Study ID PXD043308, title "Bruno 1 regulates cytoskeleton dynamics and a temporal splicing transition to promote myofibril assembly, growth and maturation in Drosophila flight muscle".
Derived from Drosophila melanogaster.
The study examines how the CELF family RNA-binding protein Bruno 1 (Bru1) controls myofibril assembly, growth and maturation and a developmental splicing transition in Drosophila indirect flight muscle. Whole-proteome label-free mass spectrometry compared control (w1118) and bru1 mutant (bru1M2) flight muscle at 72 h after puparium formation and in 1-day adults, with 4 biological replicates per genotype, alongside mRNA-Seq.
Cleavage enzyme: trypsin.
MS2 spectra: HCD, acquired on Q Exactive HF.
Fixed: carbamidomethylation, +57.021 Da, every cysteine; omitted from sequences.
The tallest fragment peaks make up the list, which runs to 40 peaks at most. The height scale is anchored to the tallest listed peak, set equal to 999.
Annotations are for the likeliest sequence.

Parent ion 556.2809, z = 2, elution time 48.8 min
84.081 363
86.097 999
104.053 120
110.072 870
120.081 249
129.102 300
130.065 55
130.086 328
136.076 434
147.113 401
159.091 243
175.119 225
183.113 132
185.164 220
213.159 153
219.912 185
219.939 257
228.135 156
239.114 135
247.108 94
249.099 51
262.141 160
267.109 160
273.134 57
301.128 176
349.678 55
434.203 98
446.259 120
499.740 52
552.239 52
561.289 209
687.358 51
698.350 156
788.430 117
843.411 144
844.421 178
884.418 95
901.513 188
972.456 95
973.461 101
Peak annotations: {"147.113": "y1 +K", "262.141": "y2 +D", "446.259": "y4 +AL", "561.289": "y5 +D", "698.350": "y6 +H", "349.678": "y6 2+", "884.418": "y7 +W", "499.740": "y8 2+ +N", "228.135": "b2 +LN", "129.102": "y1-H2O", "130.086": "y1-NH3", "434.203": "y7-NH3 2+", "273.134": "NW-CO internal", "301.128": "NW internal", "84.081": "K-NH3 immonium", "86.097": "L/I immonium", "110.072": "H immonium", "159.091": "W immonium"}
Rank 1: LNWHDALDK
Reliability: near certain
Other possibilities: none
Molecular formula: C50H74N14O15; Calculated monoisotopic mass: 1110.5458 Da; Precursor mass error: +1.3 ppm; Bond coverage: 7 of 8; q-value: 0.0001; From protein: Uncharacterized protein, isoform C (CK02422a, A1Z8L7); Protein positions: 125-133; Taxon: Drosophila melanogaster; Order not shown by the fragments: A6-L7